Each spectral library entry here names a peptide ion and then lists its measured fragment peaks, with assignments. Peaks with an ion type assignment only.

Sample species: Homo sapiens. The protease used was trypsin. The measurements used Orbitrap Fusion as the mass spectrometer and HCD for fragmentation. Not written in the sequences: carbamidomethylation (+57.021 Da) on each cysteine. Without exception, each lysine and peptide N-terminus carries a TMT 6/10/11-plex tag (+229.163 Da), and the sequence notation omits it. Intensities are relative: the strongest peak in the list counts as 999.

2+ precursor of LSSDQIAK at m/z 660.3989
230.170 (999)(tag ion)  315.259 (87)(a1)
343.254 (155)(b1)  376.276 (328)(y1)
430.285 (81)(b2)  447.312 (169)(y2)
560.398 (60)(y3)  632.344 (230)(b4)
688.454 (165)(y4)  760.405 (151)(b5)
873.492 (107)(b6)  890.507 (62)(y6)
944.522 (115)(b7)  977.546 (178)(y7)
Confidence: almost certain

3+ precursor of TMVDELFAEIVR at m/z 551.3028
102.055 (99)(imm E)  120.081 (727)(imm F)
175.119 (240)(y1)  219.113 (53)(internal-FA)
230.170 (283)(tag ion)  245.077 (133)(internal-DE)
331.218 (49)(b1)  387.271 (154)(y3)
462.258 (176)(b2)  498.304 (55)(y4-18)
516.314 (353)(y4)  561.325 (176)(b3)
587.352 (660)(y5)  676.353 (502)(b4)
734.420 (771)(y6)  777.405 (209)(a5)
805.397 (999)(b5)  847.502 (69)(y7)
890.486 (68)(a6)  918.482 (443)(b6)
Confidence: almost certain